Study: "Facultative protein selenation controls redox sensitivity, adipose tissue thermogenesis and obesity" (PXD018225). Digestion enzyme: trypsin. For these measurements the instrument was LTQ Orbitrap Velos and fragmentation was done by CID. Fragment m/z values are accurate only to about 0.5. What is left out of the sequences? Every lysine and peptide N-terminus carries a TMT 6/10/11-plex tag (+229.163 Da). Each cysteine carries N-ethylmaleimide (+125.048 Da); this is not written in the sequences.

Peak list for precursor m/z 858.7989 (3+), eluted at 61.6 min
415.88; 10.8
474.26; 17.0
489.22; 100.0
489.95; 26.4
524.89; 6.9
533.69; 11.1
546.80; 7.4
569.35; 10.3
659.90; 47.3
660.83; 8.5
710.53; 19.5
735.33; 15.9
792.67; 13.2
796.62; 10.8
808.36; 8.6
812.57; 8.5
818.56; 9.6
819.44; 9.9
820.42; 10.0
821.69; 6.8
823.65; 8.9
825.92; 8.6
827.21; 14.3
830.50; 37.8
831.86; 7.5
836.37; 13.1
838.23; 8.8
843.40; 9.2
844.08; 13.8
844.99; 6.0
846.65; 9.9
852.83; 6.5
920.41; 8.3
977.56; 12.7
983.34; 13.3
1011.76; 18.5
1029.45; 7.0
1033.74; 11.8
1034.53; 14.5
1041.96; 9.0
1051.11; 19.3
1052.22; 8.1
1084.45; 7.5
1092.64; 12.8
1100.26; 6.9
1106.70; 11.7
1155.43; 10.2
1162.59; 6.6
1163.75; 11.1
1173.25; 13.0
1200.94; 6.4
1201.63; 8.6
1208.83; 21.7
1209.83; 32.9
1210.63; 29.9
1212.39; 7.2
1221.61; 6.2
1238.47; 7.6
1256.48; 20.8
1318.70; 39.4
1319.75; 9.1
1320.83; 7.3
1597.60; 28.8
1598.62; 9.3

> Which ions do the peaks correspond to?
830.50 = y3; 415.88 = y3++; 977.56 = y4; 489.22 = y4++; 1092.64 = y5; 546.80 = y5++; 1221.61 = y6; 1318.70 = y7; 659.90 = y7++; 710.53 = y8++; 796.62 = y10++; 920.41 = y12++; 1051.11 = y15++; 474.26 = b2; 735.33 = b5; 836.37 = b6; 983.34 = b7; 1084.45 = b8; 1155.43 = b9; 1256.48 = b10; 1597.60 = b13; 812.57 = y3-H2O; 1041.96 = y15-H2O++; 533.69 = b8-H2O++; 569.35 = b9-H2O++; 1238.47 = b10-H2O; 808.36 = a6; 852.83 = precursor-H2O+++; 1319.75 = y7 13C; 1598.62 = b13 13C

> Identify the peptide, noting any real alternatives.
EDGGFTFTATPEDFPKK [0.99]

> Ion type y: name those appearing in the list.
y3, y4, y5, y6, y7, y8, y10, y12 and y15.

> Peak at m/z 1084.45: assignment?
m/z 1084.45 is b8: the first 8 residues (EDGGFTFT), charge 1+.

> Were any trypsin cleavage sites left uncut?
Total missed: 1 (after K16).

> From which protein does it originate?
Transducin beta-like protein 2 (Tbl2, Q9R099), residues 166 to 182.